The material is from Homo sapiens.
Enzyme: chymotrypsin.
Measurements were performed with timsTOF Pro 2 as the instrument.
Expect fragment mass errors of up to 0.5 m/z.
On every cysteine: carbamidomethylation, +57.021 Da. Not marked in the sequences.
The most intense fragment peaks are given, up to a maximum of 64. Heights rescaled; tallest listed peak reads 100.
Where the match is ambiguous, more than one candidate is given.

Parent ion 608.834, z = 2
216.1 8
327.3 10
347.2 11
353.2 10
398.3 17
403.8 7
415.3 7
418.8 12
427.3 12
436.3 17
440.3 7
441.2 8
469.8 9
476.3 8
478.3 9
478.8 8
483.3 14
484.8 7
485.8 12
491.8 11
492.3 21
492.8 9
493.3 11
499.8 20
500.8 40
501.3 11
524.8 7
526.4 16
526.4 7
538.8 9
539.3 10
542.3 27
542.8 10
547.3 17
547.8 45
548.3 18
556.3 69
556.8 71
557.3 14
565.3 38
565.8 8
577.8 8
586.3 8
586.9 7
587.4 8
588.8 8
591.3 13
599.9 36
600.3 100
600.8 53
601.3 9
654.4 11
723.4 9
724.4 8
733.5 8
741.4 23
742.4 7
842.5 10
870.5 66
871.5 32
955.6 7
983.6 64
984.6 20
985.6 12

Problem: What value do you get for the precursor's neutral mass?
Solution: 1215.653 Da, calculated as (m/z − 1.00728) × 2.

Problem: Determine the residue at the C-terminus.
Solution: S, that is, serine.

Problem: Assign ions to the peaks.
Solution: 347.2: y3 +LQS; 476.3: y4 +E; 398.3: b3 +RLK; 526.4: b4 +Q; 654.4: b5 +Q; 741.4: b6 +S; 870.5: b7 +E; 983.6: b8 +L; 492.3: b8^2; 556.3: b9^2 +Q; 216.1: y2-18; 723.4: b6-18; 842.5: a7; 955.6: a8; 599.9: parent-18^2; 742.4: b6 M+1; 871.5: b7 M+1; 984.6: b8 M+1

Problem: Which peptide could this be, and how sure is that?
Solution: RLKQQSELQS
Probability correct: 0.99

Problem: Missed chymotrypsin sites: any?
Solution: Missed sites: 2, after L2 and L8.

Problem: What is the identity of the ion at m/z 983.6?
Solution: It is b8 at m/z 983.6: the first 8 residues (RLKQQSEL), charge 1+.

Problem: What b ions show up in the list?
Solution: b3, b4, b5, b6, b7, b8 and b9.